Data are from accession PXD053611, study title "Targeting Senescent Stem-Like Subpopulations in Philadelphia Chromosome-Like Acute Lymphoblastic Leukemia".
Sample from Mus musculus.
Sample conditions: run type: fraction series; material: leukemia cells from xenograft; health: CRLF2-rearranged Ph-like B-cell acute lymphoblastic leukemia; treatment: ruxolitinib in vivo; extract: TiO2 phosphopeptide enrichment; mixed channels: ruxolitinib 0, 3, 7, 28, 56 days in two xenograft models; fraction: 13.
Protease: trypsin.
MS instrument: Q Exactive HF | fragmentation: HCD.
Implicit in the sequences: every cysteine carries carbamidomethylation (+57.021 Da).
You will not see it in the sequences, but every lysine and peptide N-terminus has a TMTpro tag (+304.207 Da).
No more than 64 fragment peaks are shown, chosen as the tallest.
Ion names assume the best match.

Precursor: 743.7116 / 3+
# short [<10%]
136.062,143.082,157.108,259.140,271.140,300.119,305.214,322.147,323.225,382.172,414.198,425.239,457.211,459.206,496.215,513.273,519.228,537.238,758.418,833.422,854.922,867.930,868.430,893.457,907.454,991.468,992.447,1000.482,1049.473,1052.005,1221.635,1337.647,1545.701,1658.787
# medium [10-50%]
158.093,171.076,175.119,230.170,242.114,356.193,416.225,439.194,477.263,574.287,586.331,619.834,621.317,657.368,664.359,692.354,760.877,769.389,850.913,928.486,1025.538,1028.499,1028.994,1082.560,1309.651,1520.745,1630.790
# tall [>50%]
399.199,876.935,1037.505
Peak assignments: 143.082 (internal-P[+15.9949]G-CO), 157.108 (y1-H2O+), 158.093 (y1-NH3+), 171.076 (internal-P[+15.9949]G), 175.119 (y1+), 242.114 (internal-GAP[+15.9949]), 300.119 (internal-P[+15.9949]GE), 305.214 (whole tag), 399.199 (y4-NH3+), 416.225 (y4+), 477.263 (b2+), 513.273 (y11++), 574.287 (b9++), 586.331 (y6+), 619.834 (y13++), 621.317 (b4+), 657.368 (y7+), 664.359 (a5+), 692.354 (b5+), 758.418 (y8+), 760.877 (y16-NH3++), 769.389 (y16++), 833.422 (y18++), 850.913 (b16++), 867.930 (y19-H2O++), 868.430 (y19-NH3++), 876.935 (y19++), 907.454 (b17++), 928.486 (y10+), 991.468 (b8+), 1025.538 (y11+), 1082.560 (y12+), 1221.635 (y13-NH3+), 1520.745 (y16-NH3+)
ID: GDSGAP[+15.9949]GERGPP[+15.9949]GTAGIP[+15.9949]GAR, probability 70%
Observed mass: 2228.113 Da